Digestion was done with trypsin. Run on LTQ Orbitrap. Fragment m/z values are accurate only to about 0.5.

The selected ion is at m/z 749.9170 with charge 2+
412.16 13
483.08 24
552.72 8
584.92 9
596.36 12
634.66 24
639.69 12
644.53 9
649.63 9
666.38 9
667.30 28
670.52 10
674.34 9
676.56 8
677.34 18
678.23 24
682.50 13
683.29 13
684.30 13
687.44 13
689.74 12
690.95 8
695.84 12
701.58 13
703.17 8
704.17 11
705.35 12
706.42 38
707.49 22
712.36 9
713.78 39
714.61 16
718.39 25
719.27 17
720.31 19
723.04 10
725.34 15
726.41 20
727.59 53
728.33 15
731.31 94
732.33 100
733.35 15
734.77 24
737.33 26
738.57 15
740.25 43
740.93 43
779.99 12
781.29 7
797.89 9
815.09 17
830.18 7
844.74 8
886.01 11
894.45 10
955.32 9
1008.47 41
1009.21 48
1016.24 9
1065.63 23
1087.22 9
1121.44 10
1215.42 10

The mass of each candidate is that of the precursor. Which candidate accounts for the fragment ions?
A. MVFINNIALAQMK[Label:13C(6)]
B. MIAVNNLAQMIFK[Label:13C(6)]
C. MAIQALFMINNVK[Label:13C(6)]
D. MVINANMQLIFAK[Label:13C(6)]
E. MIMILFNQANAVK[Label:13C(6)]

Answer: A

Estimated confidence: firm, 99%
Labelled peaks:
412.16,y_3
483.08,y_4
596.36,y_5
667.30,y_6
740.93,precursor-H2O^2
894.45,y_8
1008.47,y_9
1121.44,y_10
1215.42,b_11